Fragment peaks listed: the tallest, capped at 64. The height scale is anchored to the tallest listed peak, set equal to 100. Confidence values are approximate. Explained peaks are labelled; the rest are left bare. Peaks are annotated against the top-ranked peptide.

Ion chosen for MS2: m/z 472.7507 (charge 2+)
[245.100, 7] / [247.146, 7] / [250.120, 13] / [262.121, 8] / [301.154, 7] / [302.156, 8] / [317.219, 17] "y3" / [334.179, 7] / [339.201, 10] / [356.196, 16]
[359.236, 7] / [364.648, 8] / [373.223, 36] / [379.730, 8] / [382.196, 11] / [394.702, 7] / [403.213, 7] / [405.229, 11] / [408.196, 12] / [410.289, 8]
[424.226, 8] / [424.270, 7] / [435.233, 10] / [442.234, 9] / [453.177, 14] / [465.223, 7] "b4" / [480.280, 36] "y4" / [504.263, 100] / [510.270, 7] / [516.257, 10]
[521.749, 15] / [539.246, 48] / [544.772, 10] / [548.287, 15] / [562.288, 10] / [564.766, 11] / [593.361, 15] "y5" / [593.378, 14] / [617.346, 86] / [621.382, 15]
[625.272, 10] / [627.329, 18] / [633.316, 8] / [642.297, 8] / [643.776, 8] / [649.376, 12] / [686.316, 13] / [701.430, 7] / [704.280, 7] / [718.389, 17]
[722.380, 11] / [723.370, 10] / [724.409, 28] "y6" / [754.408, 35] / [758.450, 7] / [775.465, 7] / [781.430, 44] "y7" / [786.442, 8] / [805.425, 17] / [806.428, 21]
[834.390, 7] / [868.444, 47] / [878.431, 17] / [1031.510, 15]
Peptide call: YGMIYLGK (very likely, 90%)
PTMs: none
Monoisotopic mass: 943.4837 Da
Error: +3.3 ppm
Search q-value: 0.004
Species: Homo sapiens
Precursor neutral mass: 943.487 Da
Order taken from the database: L6-K8

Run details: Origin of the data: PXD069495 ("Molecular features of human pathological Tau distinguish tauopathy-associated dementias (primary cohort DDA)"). Species sampled: Homo sapiens. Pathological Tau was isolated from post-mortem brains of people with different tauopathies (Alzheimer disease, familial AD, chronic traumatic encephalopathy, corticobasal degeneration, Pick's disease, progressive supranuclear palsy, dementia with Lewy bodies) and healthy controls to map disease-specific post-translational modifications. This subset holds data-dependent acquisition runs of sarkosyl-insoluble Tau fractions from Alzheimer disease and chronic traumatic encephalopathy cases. Recorded for this sample: material: cerebral cortex; clinical group: Alzheimer disease; extract: sarkosyl-insoluble fraction. Digestion of the proteins employed trypsin. Instrument for these spectra: timsTOF Pro.